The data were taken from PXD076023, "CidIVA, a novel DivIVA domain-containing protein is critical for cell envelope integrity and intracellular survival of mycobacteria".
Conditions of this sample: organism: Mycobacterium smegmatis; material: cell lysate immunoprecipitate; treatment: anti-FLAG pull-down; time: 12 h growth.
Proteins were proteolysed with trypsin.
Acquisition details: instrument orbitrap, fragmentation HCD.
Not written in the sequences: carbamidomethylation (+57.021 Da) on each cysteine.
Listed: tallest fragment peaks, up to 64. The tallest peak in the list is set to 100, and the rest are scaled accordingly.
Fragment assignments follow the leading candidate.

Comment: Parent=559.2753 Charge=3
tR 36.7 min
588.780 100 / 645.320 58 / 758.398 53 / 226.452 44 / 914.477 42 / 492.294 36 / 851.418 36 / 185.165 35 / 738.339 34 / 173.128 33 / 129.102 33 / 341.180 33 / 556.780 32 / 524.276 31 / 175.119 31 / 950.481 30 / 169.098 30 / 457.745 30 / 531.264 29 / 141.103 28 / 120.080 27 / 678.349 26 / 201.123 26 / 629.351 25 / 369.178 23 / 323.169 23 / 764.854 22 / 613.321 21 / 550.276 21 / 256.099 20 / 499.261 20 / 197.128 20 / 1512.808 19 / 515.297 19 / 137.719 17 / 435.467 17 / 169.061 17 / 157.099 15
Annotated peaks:
120.08,imm. F
129.10,internal GV-CO
157.10,internal GV
169.06,b2-H2O
173.13,internal SL-CO
175.12,y1
201.12,internal SL
369.18,b4-H2O
457.75,y8 2+
492.29,y4
531.26,y9 2+
556.78,y10-CH4SO 2+
588.78,y10 2+
613.32,y11-CH4SO 2+
629.35,y5
645.32,y11 2+
758.40,y6
914.48,y8
Proposed peptide: EGSLIDM(+15.99)GVEHGFIR - high
Molecular formula: C72H114N20O24S | Monoisotopic mass: 1674.8036 Da | Backbone bonds with an ion: 8 of 14 | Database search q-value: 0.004 | Measured neutral mass: 1674.804 Da